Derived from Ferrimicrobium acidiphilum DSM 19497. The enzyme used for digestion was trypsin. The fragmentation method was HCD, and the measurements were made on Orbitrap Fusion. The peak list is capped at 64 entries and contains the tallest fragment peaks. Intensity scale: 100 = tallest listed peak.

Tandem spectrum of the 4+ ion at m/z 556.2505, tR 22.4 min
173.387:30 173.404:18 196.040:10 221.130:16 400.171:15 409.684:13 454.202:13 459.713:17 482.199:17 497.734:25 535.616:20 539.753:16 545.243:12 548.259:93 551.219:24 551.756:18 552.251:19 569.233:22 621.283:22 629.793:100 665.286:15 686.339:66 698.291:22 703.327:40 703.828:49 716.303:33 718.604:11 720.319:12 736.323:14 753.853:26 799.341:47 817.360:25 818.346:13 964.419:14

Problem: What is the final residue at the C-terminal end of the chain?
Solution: R, that is, arginine.

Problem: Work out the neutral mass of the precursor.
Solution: It is 2220.973 Da, since (m/z − 1.00728) × 4 gives that value.

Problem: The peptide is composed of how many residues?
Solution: 18 residues.

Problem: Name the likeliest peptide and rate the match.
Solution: HNTESFTFYTGNHPHNYR
ID confidence: 99%

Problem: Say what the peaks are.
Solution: 400.171 -> b(7)-18^2, 482.199 -> b(4), 497.734 -> y(8)^2, 539.753 -> y(9)-17^2, 545.243 -> b(14)^3, 548.259 -> y(9)^2, 551.219 -> b(5)-18, 551.756 -> prec-18^4, 569.233 -> b(5), 621.283 -> y(10)-17^2, 629.793 -> y(10)^2, 686.339 -> y(5), 698.291 -> b(6)-18, 703.327 -> y(11)^2, 703.828 -> y(11)^2 iso1, 716.303 -> b(6), 753.853 -> y(12)^2, 799.341 -> b(7)-18, 817.360 -> b(7), 964.419 -> b(8)

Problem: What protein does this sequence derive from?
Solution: Uncharacterized protein (FEAC_24950, A0A0D8FU75), residues 176 to 193.

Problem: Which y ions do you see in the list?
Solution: y5, y8, y9, y10, y11 and y12.

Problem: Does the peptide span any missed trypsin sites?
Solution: None.